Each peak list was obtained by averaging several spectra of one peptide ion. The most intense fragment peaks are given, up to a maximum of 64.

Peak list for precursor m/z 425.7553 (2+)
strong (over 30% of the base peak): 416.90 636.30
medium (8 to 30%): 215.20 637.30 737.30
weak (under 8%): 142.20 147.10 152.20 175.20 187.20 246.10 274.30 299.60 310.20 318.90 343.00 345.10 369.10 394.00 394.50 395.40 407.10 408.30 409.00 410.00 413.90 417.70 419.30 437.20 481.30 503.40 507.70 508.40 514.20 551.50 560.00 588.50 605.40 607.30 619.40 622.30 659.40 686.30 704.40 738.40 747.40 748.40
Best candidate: LTQYVVK (0.99)
Mods: none | Chemical formula: C40H67N9O11 | Explained intensity: 72% | Source protein: ATP-dependent RNA helicase dbp9 (dbp9, O60080) | Protein positions: 234-240 | Protein's organism: Schizosaccharomyces pombe
Fragment assignments:
246.10 → y2
508.40 → y4
636.30 → y5
737.30 → y6
215.20 → b2
704.40 → b6
619.40 → y5-NH3
187.20 → a2
416.90 → parent-H2O 2+
637.30 → y5 isotope
738.40 → y6 isotope

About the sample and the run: Material from Schizosaccharomyces pombe was analysed. How were the ions fragmented? By CID. Fragment masses are of low resolution, good to about 0.5 m/z.